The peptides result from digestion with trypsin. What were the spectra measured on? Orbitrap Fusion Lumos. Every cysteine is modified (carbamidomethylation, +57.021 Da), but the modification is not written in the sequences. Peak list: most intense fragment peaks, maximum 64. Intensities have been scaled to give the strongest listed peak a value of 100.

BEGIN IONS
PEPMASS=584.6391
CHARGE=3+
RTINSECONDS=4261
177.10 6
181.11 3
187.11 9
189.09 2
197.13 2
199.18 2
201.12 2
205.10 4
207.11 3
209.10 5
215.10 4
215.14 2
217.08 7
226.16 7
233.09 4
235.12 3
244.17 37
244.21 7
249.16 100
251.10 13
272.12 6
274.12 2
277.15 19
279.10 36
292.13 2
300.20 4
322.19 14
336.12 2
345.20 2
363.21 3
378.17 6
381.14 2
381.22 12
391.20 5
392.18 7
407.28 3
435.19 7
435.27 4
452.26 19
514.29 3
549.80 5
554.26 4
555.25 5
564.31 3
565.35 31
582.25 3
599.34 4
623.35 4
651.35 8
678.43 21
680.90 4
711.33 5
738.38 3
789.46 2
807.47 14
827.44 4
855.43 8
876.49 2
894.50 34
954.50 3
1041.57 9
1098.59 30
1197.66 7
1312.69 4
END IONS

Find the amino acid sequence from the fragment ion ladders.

Precursor at m/z 584.6391 and 3+, hence neutral mass 1750.895 Da.

y ladder as read from the C-terminus, with water plus a proton (19.018) as the base:
y2 244.17: +225.15 = possibly K + P (order not shown)
y3 381.22: +137.05 = H
y4 452.26: +71.04 = A
y5 565.35: +113.09 = L/I
y6 678.43: +113.08 = L/I
y7 807.47: +129.04 = E
y8 894.50: +87.03 = S
y9 1041.57: +147.07 = F
y10 1098.59: +57.02 = G
y11 1197.66: +99.07 = V
y12 1312.69: +115.03 = D
From the end of the y ladder to the whole peptide (MH+): 439.21 = an unassigned stretch

Take a proton (1.007) as the start and read the b series from the N-terminus:
b2 277.15: +276.14 = possibly L/I + Y (order not shown)
b4 555.25: +278.10 = possibly D + Y, or F + M (order not shown)
b6 711.33: +156.08 = possibly G + V (order not shown)

Given the precursor mass, the b ion at 277.15 and the y ion at 1312.69 break bonds that are 163.07 apart: Y

Putting the steps together: {276.14}YDVGFSELLAH{225.15}. This is not a full sequence. L stands for leucine or isoleucine, which have the same mass.

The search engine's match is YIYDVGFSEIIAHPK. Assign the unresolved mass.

276.14: YI, 276.147 by calculation
225.15: PK, 225.148 by calculation
Whole peptide: calculated 1750.893 Da, measured 1750.895.

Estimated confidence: 0.99
Labelled peaks: 244.17: y2, 381.22: y3, 452.26: y4, 565.35: y5, 678.43: y6, 807.47: y7, 894.50: y8, 1041.57: y9, 1098.59: y10, 549.80: y10^2, 1197.66: y11, 599.34: y11^2, 1312.69: y12, 738.38: y13^2, 277.15: b2, 555.25: b4, 711.33: b6, 226.16: y2-18, 363.21: y3-18, 789.46: y7-18, 876.49: y8-18, 249.16: a2, 177.10: internal GF-28, 181.11: internal AH-28, 187.11: internal DV-28, 189.09: internal SE-28, 205.10: internal GF, 209.10: internal AH, 215.10: internal DV, 217.08: internal SE, 235.12: internal HP, 251.10: internal YD-28, 272.12: internal DVG, 274.12: internal GFS-18, 279.10: internal YD, 292.13: internal GFS, 322.19: internal IAH, 378.17: internal YDV, 391.20: internal VGFS, 392.18: internal IYD, 435.19: internal YDVG, 435.27: internal IIAH